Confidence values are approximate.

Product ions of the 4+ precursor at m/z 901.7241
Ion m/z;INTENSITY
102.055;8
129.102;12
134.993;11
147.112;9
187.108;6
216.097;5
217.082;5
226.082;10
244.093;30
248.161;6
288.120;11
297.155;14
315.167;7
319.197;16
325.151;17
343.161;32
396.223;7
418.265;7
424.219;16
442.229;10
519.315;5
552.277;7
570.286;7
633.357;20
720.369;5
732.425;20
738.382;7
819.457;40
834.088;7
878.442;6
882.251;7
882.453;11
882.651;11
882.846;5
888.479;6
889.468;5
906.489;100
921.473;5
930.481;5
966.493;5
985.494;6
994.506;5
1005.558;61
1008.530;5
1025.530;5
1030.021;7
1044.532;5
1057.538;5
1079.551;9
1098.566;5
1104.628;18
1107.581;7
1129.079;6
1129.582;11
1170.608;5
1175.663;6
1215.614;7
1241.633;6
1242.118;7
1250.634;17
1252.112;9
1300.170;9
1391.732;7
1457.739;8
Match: ENVVQSVTSVAEKTKEQANAVSEAVVSSVNTVATK
Conf.: confident, 99%
Close rivals: nothing close
Mods: none | Elemental formula: C151H259N43O58 | Protein match: Gamma-synuclein (SNCG, O76070) | Position in protein: 46-80 | Species: Homo sapiens
Ion assignments:
- a(1), 102.055
- y(1)-H2O, 129.102
- y(1), 147.112
- int(SV), 187.108
- a(2), 216.097
- int(SE), 217.082
- b(2)-H2O, 226.082
- b(2), 244.093
- y(2), 248.161
- int(SEA), 288.120
- a(3), 315.167
- y(3), 319.197
- b(3)-H2O, 325.151
- b(3), 343.161
- y(4), 418.265
- b(4)-H2O, 424.219
- b(4), 442.229
- y(5), 519.315
- b(5)-H2O, 552.277
- b(5), 570.286
- y(6), 633.357
- y(7), 732.425
- b(21)+++, 738.382
- y(8), 819.457
- b(24)+++, 834.088
- y(9)-H2O, 888.479
- y(9)-NH3, 889.468
- y(9), 906.489
- y(10), 1005.558
- b(10)-H2O, 1025.530
- b(20)++, 1057.538
- b(21)-NH3++, 1098.566
- y(11), 1104.628
- y(12), 1175.663
- b(24)-H2O++, 1241.633
- b(24)-NH3++, 1242.118
- b(24)++, 1250.634
- b(25)++, 1300.170
- y(14), 1391.732

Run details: The sample under study is from Homo sapiens. Conditions of this sample: run type: fraction series; material: ureter tissue; clinical group: healthy; extract: whole tissue protein extract, OFFGel isoelectric focusing prefractionation, tryptic digest; method: Q Exactive, 120 min reversed-phase gradient, DDA; fraction: OFFGel fraction 2. Cleaved with trypsin. Which fragmentation method? HCD.